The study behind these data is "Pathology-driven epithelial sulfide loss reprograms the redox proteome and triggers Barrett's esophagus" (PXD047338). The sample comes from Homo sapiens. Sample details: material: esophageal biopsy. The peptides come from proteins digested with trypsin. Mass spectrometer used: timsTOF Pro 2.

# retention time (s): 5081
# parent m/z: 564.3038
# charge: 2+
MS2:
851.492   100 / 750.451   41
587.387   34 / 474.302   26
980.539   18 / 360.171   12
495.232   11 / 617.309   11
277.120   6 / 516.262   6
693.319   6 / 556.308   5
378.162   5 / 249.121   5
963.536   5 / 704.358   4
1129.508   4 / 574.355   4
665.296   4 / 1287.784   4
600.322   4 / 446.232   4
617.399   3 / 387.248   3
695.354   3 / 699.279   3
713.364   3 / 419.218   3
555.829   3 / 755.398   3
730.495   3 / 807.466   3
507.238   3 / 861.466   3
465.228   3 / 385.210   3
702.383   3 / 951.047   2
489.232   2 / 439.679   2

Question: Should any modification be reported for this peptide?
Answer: Modifications to report: none.

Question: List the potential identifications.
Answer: FETYLSVLR
Conf.: confident, 99%

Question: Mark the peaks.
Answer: a2+ (249.121); b2+ (277.120); b3+ (378.162); y4+ (474.302); y5+ (587.387); y6+ (750.451); y7+ (851.492); y8+ (980.539)

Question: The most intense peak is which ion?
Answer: The ion y7+ gives the peak at m/z 851.492; it corresponds to the last 7 residues (TYLSVLR), charge 1+.

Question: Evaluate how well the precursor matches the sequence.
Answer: -8.2 ppm, based on a calculated m/z of 564.3084.

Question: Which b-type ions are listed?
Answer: b2 and b3.

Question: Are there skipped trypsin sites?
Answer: None were missed.